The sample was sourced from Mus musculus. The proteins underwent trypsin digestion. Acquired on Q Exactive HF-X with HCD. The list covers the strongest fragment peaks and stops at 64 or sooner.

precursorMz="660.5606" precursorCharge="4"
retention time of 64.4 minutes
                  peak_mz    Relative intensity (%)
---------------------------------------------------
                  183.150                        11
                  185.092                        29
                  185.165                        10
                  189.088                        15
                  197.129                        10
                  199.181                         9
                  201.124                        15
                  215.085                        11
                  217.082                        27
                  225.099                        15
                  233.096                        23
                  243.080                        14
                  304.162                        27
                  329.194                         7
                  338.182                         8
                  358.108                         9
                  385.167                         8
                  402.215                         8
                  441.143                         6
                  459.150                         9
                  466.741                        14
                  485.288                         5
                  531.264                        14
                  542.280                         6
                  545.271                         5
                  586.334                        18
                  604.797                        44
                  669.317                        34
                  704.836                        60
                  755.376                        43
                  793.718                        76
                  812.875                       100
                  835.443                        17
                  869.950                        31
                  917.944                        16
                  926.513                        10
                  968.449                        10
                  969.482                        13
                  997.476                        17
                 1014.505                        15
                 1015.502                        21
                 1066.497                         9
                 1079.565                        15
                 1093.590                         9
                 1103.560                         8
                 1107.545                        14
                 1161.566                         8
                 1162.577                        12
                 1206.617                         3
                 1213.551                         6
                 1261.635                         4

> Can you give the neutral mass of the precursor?
2638.213 Da, i.e. (m/z − 1.00728) × 4.

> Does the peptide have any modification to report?
None to report.

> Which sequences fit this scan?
{"EMDTARTPLSEAEFEEIMNRNR": "99%"}

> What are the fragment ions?
internal-DT-28 189.09, internal-LS 201.12, internal-DT 217.08, a2 233.10, b2-18 243.08, internal-TAR 329.19, b3-18 358.11, y6(2+) 402.22, b4-18 459.15, y7(2+) 466.74, y8(2+) 531.26, y4-17 542.28, y9(2+) 604.80, y10(2+) 669.32, y11(2+) 704.84, y19(3+) 755.38, y20(3+) 793.72, y13(2+) 812.88, y15(2+) 917.94, b9-18 997.48, b11-18 1213.55

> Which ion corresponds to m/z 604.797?
Ion y9(2+) is the peak at m/z 604.797: the last 9 residues (FEEIMNRNR), charge 2+.